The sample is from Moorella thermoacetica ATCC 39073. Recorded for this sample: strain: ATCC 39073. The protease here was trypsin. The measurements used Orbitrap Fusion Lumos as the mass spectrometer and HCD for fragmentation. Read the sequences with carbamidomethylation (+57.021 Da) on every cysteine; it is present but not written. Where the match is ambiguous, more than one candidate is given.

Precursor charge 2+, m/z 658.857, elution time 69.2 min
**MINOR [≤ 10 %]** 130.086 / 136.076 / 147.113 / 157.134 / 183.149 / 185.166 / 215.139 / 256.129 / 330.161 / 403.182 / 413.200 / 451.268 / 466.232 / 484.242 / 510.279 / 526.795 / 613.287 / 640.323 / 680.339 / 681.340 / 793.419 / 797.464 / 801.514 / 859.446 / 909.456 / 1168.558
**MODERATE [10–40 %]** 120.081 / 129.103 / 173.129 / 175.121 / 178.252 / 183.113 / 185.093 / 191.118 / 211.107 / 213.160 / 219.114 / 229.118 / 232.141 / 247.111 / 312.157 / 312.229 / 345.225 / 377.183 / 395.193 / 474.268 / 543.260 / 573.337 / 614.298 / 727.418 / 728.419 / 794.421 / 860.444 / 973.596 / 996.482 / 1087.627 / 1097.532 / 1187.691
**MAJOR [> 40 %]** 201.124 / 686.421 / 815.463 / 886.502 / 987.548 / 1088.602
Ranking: {"EVTTAELVELGR": "high"}
Calculated mass: 1315.6983 Da
Explained intensity: 54%
Bonds covered: 10 of 11
Observed mass: 1315.699 Da
Order taken from the database: E1-V2
Ion assignments: [(1088.602, "y10"), (815.463, "y7"), (886.502, "y8"), (201.124, "a2"), (686.421, "y6"), (987.548, "y9"), (573.337, "y5"), (474.268, "y4"), (213.160, "int(LV)"), (229.118, "b2"), (175.121, "y1"), (345.225, "y3"), (312.157, "b3-H2O"), (232.141, "y2"), (211.107, "b2-H2O"), (413.200, "b4-H2O"), (185.166, "int(LV-CO)"), (403.182, "int(TTAE)"), (484.242, "b5-H2O"), (613.287, "b6-H2O")]